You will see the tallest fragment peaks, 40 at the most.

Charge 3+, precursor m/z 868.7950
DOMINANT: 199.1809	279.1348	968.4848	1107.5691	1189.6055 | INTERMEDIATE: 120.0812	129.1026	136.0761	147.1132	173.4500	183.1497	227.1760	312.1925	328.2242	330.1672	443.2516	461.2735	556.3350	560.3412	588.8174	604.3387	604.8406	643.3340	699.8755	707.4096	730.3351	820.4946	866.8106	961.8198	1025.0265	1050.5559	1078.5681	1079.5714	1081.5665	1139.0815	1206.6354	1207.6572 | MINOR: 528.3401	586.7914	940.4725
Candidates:
- LLTDLIGDRC[+57.0215]QLVGDDLFVTNVK, probability 0.50
- ILTDLIGDRC[+57.0215]QLVGDDLFVTNVK, probability 0.50
The sequence fits with Ile and with Leu.
Observed mass: 2603.363 Da
Ions assigned (first sequence):
| m/z | ion |
|---|---|
| 120.0812 | imm. F |
| 129.1026 | y1-H2O |
| 147.1132 | y1 |
| 199.1809 | a2 |
| 227.1760 | b2 |
| 328.2242 | b3 |
| 330.1672 | int LTD |
| 443.2516 | b4 |
| 461.2735 | y4 |
| 528.3401 | a5 |
| 556.3350 | b5 |
| 560.3412 | y5 |
| 643.3340 | b11^2+ |
| 699.8755 | b12^2+ |
| 707.4096 | y6 |
| 820.4946 | y7 |
| 968.4848 | y17^2+ |
| 1025.0265 | y18^2+ |
| 1050.5559 | y9 |
| 1081.5665 | y19^2+ |
| 1107.5691 | y10 |
| 1139.0815 | y20^2+ |
| 1189.6055 | y21^2+ |
| 1206.6354 | y11 |

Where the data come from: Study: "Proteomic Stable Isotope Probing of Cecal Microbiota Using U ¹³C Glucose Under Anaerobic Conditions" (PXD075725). Conditions of this sample: organism: mouse cecal microbiota; treatment: 100% U-13C glucose labelling; medium: deoxygenated M9 medium with 0.3 g/L sodium thioglycolate; setting: anaerobic incubation. Enzymatic digestion was performed using trypsin. The instrument was Orbitrap Fusion Lumos, and the fragmentation method was HCD.